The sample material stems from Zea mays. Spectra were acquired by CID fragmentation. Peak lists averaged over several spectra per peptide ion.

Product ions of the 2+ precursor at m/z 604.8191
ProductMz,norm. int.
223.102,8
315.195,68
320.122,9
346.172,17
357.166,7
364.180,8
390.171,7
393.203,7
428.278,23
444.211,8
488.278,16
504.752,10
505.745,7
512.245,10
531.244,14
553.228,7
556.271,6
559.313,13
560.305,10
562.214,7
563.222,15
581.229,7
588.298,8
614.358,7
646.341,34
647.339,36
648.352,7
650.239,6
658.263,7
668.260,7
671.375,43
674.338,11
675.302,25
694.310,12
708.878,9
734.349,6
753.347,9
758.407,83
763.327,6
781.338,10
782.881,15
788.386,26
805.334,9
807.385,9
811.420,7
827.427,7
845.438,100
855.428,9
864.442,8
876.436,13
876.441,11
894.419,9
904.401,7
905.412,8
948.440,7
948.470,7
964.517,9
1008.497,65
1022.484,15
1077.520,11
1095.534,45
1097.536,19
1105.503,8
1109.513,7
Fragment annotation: 315.195 (y3) | 346.172 (b3-H2O) | 364.180 (b3) | 428.278 (y4) | 444.211 (int. SGWL) | 504.752 (y9++) | 614.358 (y5) | 671.375 (y6) | 753.347 (a7) | 758.407 (y7) | 763.327 (b7-H2O) | 781.338 (b7) | 827.427 (y8-H2O) | 845.438 (y8) | 894.419 (b8) | 1008.497 (y9) | 1077.520 (y10-H2O) | 1095.534 (y10)
Proposed peptides:
  LSYSSGWLPAK [high, 99%]
Calculated monoisotopic mass: 1207.6237 Da | Cleavages seen: 8 of 10